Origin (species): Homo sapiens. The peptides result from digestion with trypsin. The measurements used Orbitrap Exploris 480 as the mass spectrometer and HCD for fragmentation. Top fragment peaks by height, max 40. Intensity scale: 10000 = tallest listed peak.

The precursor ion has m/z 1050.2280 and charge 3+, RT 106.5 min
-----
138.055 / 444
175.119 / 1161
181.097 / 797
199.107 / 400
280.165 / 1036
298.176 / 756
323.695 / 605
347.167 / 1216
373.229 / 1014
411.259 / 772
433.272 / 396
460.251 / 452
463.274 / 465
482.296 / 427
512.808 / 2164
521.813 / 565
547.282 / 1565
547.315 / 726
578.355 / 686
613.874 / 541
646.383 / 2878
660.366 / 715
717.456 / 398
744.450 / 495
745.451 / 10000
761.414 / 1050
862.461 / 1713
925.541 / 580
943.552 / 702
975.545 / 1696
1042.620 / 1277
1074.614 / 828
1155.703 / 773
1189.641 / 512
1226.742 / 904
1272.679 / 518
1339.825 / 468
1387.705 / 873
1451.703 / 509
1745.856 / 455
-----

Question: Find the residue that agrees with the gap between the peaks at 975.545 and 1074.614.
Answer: Peak-to-peak difference 99.069; matches valine (V), residue mass 99.068.

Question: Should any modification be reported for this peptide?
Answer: Yes, specifically a TMTpro tag on the N-terminus and oxidation on M16.

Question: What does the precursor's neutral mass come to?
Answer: A neutral mass of 3147.662 Da follows from (m/z − 1.00728) × 3.

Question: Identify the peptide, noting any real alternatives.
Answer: [TMTpro]-QNVVPTVLALGSDVDM[Oxidation]DVLTTLSLGDR (99%)

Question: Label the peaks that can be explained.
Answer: 175.119 is y1; 347.167 is y3; 460.251 is y4; 547.282 is y5; 660.366 is y6; 761.414 is y7; 862.461 is y8; 975.545 is y9; 1074.614 is y10; 1189.641 is y11; 1451.703 is y13; 433.272 is b1; 547.315 is b2; 646.383 is b3; 745.451 is b4; 943.552 is b6; 1042.620 is b7; 1155.703 is b8; 1226.742 is b9; 1339.825 is b10; 1272.679 is y12-CH4SO; 1387.705 is y13-CH4SO; 1745.856 is y17-CH4SO; 925.541 is b6-H2O; 717.456 is a4; 181.097 is internal PT-H2O; 199.107 is internal PT; 280.165 is internal VPT-H2O; 298.176 is internal VPT; 411.259 is internal PTVL; 482.296 is internal PTVLA

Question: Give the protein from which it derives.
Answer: Collagen alpha-2(VI) chain (COL6A2, P12110), residues 967 to 993.